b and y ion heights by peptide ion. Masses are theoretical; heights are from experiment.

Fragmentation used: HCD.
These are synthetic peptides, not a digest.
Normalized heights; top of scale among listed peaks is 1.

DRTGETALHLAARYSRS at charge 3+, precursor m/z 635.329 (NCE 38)
(106.050) 0.18 = y1;
(262.151) 0.04 = y2;
(272.135) 0.16 = b2;
(349.183) 0.04 = y3;
(366.170) 0.03 = b7++;
(370.196) 0.05 = y6++;
(405.714) 0.09 = y7++;
(462.257) 0.09 = y8++;
(491.241) 0.59 = b9++;
(512.246) 0.14 = y4;
(530.786) 0.18 = y9++;
(547.783) 0.15 = b10++;
(559.247) 0.12 = b5;
(583.302) 0.13 = b11++;
(587.328) 0.13 = y10++;
(618.820) 0.04 = b12++;
(622.847) 0.15 = y11++;
(660.295) 0.10 = b6;
(673.370) 0.34 = y12++;
(696.871) 0.05 = b13++;
(731.332) 0.37 = b7;
(737.892) 0.13 = y13++;
(739.385) 0.04 = y6;
(766.402) 0.54 = y14++;
(778.402) 0.07 = b14++;
(810.422) 0.08 = y7;
(816.926) 0.57 = y15++;
(821.918) 0.06 = b15++;
(844.416) 1.00 = b8;
(923.506) 0.04 = y8;
(981.475) 0.05 = b9

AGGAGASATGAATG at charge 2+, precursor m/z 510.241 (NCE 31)
(129.066) 0.14 = b2;
(177.087) 1.00 = y2;
(186.087) 0.35 = b3;
(248.124) 0.11 = y3;
(257.124) 0.19 = b4;
(314.146) 0.14 = b5;
(385.183) 0.13 = b6;
(472.215) 0.05 = b7;
(477.230) 0.07 = y6;
(543.252) 0.10 = b8;
(635.299) 0.04 = y8;
(644.300) 0.10 = b9;
(701.321) 0.16 = b10;
(772.358) 0.34 = b11;
(843.396) 0.20 = b12

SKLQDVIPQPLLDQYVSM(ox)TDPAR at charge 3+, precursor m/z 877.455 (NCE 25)
(175.119) 0.05 = y1;
(216.134) 0.03 = b2;
(329.218) 0.01 = b3;
(343.209) 0.41 = y3;
(397.179) 0.03 = y7++;
(441.258) 0.01 = b8++;
(446.713) 0.03 = y8++;
(457.277) 0.05 = b4;
(458.236) 0.12 = y4;
(505.287) 0.09 = b9++;
(528.245) 0.03 = y9++;
(553.814) 0.16 = b10++;
(559.283) 0.17 = y5;
(572.304) 0.04 = b5;
(592.274) 0.06 = y10++;
(610.356) 0.16 = b11++;
(649.788) 0.03 = y11++;
(666.898) 0.10 = b12++;
(671.372) 0.24 = b6;
(706.319) 0.17 = y6;
(706.330) 0.17 = y12++;
(724.411) 0.04 = b13++;
(784.456) 1.00 = b7;
(788.441) 0.10 = b14++;
(793.351) 0.71 = y7;
(811.398) 0.47 = y14++;
(869.972) 0.27 = b15++;
(875.427) 0.03 = y15++;
(881.509) 0.03 = b8;
(892.419) 0.52 = y8;
(919.507) 0.08 = b16++;
(923.954) 0.47 = y16++;
(980.496) 0.11 = y17++;
(1009.568) 0.49 = b9;
(1036.540) 0.03 = b18++;
(1055.483) 0.30 = y9;
(1087.064) 0.02 = b19++;
(1144.578) 0.07 = b20++;
(1151.573) 0.02 = y20++;
(1183.541) 0.12 = y10;
(1193.104) 0.01 = b21++;
(1219.704) 0.11 = b11;
(1298.568) 0.27 = y11;
(1332.789) 0.08 = b12;
(1411.652) 0.17 = y12;
(1447.816) 0.05 = b13;
(1524.736) 0.02 = y13;
(1575.874) 0.02 = b14;
(1621.789) 0.10 = y14;
(1738.937) 0.02 = b15;
(1838.006) 0.02 = b16

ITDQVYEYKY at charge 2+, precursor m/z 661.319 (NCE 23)
(182.081) 0.16 = y1;
(215.139) 0.46 = b2;
(310.176) 0.25 = y2;
(330.166) 0.08 = b3;
(458.225) 0.17 = b4;
(473.239) 0.24 = y3;
(496.740) 0.01 = y7++;
(554.253) 0.05 = y8++;
(557.293) 0.23 = b5;
(602.282) 0.19 = y4;
(604.777) 0.14 = y9++;
(720.356) 0.09 = b6;
(765.345) 0.64 = y5;
(849.399) 0.12 = b7;
(864.414) 0.30 = y6;
(992.472) 0.18 = y7;
(1012.462) 0.17 = b8;
(1107.499) 1.00 = y8;
(1140.557) 0.05 = b9;
(1208.547) 0.57 = y9

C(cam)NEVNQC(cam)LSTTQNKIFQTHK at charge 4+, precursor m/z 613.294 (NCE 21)
(275.081) 0.16 = b2;
(404.123) 0.10 = b3;
(478.256) 0.10 = y12+++;
(503.192) 0.19 = b4;
(569.294) 0.11 = y14+++;
(611.981) 0.09 = y15+++;
(622.841) 0.09 = y10++;
(649.995) 0.46 = y16+++;
(660.346) 0.08 = y5;
(673.365) 0.30 = y11++;
(683.018) 0.25 = y17+++;
(716.881) 1.00 = y12++;
(726.032) 0.20 = y18+++;
(773.423) 0.41 = y13++;
(773.430) 0.41 = y6;
(853.438) 0.36 = y14++;
(905.324) 0.10 = b7

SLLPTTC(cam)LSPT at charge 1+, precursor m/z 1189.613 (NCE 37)
(120.066) 0.02 = y1;
(201.123) 1.00 = b2;
(217.118) 0.87 = y2;
(304.150) 0.25 = y3;
(314.207) 0.25 = b3;
(411.260) 0.05 = b4;
(773.386) 0.09 = b7;
(876.413) 0.04 = y8

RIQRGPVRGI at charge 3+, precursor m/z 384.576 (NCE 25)
(132.102) 0.31 = y1;
(189.123) 0.17 = y2;
(270.192) 0.36 = b2;
(271.176) 0.22 = y5++;
(277.680) 1.00 = b4++;
(299.687) 0.17 = y6++;
(306.190) 0.25 = b5++;
(345.224) 0.20 = y3;
(398.251) 0.32 = b3;
(404.251) 0.21 = b7++;
(441.767) 0.40 = y8++;
(444.293) 0.18 = y4;
(482.302) 0.08 = b8++;
(498.309) 0.59 = y9++;
(510.812) 0.12 = b9++;
(541.346) 0.60 = y5;
(598.367) 0.87 = y6

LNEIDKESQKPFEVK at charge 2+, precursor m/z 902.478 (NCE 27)
(147.113) 0.09 = y1;
(228.134) 0.30 = b2;
(246.181) 0.21 = y2;
(357.177) 0.75 = b3;
(375.224) 0.12 = y3;
(470.261) 0.19 = b4;
(585.288) 0.29 = b5;
(610.338) 0.19 = y10++;
(619.345) 1.00 = y5;
(667.851) 0.21 = y11++;
(724.393) 0.31 = y12++;
(747.440) 0.23 = y6;
(779.891) 0.38 = b13++;
(788.914) 0.40 = y13++;
(829.425) 0.63 = b14++;
(842.425) 0.48 = b7;
(845.936) 0.40 = y14++;
(929.457) 0.14 = b8;
(962.531) 0.41 = y8;
(1057.516) 0.31 = b9;
(1091.573) 0.37 = y9;
(1185.611) 0.60 = b10;
(1219.668) 0.36 = y10;
(1334.695) 0.60 = y11;
(1447.779) 0.10 = y12;
(1558.775) 0.22 = b13

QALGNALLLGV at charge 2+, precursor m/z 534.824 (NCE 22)
(118.086) 0.13 = y1;
(175.108) 0.82 = y2;
(288.192) 0.58 = y3;
(313.187) 0.03 = b3;
(401.276) 0.11 = y4;
(514.360) 0.03 = y5;
(555.289) 0.08 = b6;
(668.373) 0.35 = b7;
(781.457) 1.00 = b8;
(894.541) 0.31 = b9;
(951.562) 0.14 = b10

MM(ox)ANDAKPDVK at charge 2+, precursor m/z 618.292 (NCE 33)
(147.113) 0.39 = y1;
(246.181) 1.00 = y2;
(279.083) 0.44 = b2;
(350.120) 0.15 = b3;
(361.208) 0.08 = y3;
(458.261) 0.83 = y4;
(464.163) 0.03 = b4;
(479.254) 0.07 = y9++;
(552.771) 0.22 = y10++;
(579.190) 0.10 = b5;
(650.227) 0.08 = b6;
(657.393) 0.24 = y6;
(772.420) 0.16 = y7;
(886.463) 0.25 = y8;
(957.500) 0.70 = y9;
(990.402) 0.29 = b9;
(1089.470) 0.04 = b10;
(1104.535) 0.05 = y10